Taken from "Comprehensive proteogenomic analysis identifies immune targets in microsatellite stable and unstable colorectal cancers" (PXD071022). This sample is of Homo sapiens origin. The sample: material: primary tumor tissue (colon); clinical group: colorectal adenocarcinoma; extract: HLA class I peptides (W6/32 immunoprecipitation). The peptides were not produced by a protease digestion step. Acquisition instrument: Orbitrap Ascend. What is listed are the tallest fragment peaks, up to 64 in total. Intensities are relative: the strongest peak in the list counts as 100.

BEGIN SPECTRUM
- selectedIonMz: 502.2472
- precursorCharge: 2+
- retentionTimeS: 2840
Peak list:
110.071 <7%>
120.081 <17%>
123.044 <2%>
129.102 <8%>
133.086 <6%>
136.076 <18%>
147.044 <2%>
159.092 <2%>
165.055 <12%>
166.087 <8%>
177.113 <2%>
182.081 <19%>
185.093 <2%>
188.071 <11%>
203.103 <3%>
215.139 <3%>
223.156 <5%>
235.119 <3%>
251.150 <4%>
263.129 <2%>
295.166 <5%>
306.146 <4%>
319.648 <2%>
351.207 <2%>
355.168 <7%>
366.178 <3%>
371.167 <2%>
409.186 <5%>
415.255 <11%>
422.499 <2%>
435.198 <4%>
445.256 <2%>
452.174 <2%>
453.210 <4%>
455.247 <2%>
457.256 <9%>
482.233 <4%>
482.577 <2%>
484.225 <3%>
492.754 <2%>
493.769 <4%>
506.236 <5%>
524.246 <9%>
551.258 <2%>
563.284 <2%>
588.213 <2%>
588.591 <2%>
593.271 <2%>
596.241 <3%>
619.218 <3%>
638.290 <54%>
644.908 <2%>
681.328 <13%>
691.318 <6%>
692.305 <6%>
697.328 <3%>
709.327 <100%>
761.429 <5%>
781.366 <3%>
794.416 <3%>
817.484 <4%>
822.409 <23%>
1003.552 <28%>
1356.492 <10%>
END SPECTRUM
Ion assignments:
- 182.08: y1 +Y
- 295.17: y2 +L
- 251.15: b2 +HI
- 366.18: b3 +D
- 453.21: b4 +S
- 524.25: b5 +A
- 638.29: b6 +N
- 319.65: b6 2+
- 709.33: b7 +A
- 355.17: b7 2+
- 822.41: b8 +L
- 435.20: b4-H2O
- 506.24: b5-H2O
- 691.32: b7-H2O
- 692.31: b7-NH3
- 223.16: a2
- 681.33: a7
- 794.42: a8
- 110.07: imm(H)
- 136.08: imm(Y)
Ranking:
- HIDSANALY, probability 99%
Modified residues: none
Formula: C44H66N12O15
Error: +2.8 ppm
Cleavages seen: 7 of 8
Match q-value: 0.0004
Species: Homo sapiens
Observed mass: 1002.480 Da
Order not shown by the fragments: H1-I2